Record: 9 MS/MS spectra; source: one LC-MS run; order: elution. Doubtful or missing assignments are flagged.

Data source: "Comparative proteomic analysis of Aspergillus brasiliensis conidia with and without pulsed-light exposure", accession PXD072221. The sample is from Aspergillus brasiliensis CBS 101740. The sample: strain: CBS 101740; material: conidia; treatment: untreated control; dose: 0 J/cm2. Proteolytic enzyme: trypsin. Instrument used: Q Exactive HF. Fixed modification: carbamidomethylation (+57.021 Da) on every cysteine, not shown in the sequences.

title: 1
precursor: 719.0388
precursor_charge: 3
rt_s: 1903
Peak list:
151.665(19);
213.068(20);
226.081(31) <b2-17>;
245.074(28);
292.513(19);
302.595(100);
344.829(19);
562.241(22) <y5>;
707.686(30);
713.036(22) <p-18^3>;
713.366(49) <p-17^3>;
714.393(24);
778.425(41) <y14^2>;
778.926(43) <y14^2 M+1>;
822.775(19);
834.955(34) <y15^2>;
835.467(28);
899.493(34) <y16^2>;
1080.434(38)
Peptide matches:
* QNDEIEIRPGLVTKDENGK (confidence 60%)

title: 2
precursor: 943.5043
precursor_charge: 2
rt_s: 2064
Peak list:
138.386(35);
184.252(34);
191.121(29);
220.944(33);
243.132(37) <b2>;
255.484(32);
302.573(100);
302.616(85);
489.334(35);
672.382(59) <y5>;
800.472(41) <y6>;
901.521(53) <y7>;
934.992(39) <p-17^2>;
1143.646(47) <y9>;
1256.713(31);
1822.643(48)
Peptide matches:
* IEEEELNKTKPIWTR (confidence 90%)

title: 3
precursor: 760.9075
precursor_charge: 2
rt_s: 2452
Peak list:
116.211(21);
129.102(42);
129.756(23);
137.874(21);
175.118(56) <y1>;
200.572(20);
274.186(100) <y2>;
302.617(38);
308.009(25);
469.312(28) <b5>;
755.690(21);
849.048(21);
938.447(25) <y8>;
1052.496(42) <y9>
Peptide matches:
* KGVAINFVTSDDVR (confidence 90%)

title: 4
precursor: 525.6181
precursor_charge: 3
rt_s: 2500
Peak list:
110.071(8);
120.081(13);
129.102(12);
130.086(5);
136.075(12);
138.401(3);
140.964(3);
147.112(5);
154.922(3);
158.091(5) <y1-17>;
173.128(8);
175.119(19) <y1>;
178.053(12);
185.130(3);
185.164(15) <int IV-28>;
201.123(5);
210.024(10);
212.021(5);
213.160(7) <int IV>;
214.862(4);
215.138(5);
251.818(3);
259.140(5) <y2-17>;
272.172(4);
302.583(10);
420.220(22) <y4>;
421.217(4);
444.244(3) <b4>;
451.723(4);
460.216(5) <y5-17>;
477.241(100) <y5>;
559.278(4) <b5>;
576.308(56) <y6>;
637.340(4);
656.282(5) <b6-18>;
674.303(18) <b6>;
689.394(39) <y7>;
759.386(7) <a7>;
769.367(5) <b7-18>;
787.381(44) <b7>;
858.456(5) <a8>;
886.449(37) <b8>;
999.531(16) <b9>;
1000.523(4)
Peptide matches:
* KSEVDDIVLVGGSTR (confidence 99%)

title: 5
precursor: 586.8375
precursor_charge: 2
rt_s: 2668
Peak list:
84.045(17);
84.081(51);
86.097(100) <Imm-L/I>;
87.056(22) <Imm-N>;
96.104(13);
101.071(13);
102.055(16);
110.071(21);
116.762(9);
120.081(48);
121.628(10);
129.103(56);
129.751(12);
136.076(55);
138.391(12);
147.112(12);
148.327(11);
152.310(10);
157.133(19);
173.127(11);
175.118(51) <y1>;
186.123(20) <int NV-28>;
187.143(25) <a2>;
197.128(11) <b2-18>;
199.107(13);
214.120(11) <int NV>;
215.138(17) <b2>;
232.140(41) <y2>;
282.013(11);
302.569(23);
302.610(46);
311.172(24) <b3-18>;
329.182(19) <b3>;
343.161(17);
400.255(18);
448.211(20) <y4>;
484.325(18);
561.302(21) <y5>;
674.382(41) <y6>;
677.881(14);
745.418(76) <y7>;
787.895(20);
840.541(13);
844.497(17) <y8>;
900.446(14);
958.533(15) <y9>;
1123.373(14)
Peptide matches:
* LTNVALITDGR (confidence 99%)

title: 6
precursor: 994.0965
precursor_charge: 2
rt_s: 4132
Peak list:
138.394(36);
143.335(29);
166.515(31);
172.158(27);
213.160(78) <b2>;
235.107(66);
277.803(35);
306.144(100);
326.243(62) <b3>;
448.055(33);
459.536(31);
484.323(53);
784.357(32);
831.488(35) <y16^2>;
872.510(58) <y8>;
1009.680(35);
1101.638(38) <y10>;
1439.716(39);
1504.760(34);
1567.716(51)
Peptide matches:
* VLLLGSGFVTKPTVEVLSK (confidence 60%)

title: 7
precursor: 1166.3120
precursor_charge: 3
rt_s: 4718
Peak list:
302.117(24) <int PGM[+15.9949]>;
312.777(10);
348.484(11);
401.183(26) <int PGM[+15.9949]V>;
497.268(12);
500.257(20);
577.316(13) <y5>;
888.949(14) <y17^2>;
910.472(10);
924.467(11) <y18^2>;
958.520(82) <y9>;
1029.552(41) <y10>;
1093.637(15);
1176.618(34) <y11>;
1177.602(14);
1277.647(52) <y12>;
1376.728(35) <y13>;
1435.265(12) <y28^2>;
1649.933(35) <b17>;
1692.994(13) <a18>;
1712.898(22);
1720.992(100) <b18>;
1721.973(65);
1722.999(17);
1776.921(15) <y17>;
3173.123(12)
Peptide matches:
* ISGIGTVPVGRVETGIIAPGM[+15.9949]VVTFAPANVTTEVK (confidence 60%)

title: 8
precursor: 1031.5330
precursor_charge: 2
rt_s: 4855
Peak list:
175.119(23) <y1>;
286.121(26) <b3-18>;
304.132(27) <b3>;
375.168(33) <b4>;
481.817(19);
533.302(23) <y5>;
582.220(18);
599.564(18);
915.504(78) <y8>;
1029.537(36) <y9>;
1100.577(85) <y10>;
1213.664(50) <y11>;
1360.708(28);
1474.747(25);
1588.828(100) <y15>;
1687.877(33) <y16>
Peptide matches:
* MTAAVGGNFIANPVWSTLGR (confidence 90%)

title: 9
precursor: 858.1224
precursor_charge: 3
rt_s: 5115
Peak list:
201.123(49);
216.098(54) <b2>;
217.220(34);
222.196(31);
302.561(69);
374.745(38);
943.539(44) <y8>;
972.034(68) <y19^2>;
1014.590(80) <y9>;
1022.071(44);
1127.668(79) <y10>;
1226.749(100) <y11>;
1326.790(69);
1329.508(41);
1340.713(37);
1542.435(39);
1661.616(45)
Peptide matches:
* SQDAEVGDGTTSVVVLAGEILKEVR (confidence 90%)